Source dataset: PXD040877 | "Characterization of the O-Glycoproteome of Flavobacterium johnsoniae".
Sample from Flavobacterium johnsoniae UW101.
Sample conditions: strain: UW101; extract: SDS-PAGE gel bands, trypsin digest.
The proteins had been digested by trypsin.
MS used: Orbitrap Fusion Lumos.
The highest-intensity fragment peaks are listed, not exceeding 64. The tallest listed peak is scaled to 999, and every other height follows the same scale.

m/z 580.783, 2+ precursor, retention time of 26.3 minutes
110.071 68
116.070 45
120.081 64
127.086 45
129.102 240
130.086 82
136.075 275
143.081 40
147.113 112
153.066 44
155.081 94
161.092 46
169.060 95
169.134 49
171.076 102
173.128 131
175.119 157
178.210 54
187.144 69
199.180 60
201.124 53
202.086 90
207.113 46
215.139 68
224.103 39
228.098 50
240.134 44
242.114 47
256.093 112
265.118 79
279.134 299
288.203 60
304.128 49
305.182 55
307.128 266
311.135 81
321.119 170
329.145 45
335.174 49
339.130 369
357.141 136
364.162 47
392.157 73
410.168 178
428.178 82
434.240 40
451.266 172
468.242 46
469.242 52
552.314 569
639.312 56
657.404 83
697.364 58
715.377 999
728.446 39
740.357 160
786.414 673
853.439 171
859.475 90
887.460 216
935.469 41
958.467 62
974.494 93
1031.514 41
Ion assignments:
- 715.377: y5
- 786.414: y6
- 552.314: y4
- 136.075: immonium Y
- 887.460: y7
- 451.266: y3
- 175.119: y1
- 357.141: b4-H2O
- 256.093: b3-H2O
- 169.060: b2-H2O
- 974.494: y8
- 428.178: b5-H2O
- 265.118: YT internal
- 288.203: y2
- 697.364: y5-H2O
- 1031.514: y9
- 434.240: y3-NH3
Best hit: EGSTAYTYIR (confident, 99%)
Modifications: none | Molecular formula: C51H77N13O18 | Share of listed intensity explained: 48% | Backbone bonds with an ion: 9 of 9 | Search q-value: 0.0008 | Protein: Uncharacterized protein (Fjoh_5040, A5F9T6) | Protein positions: 88-97 | Organism: Flavobacterium johnsoniae | Measured neutral mass: 1159.551 Da | Peptide ends: one end was not made by the enzyme | Order not fixed by the main ion series: none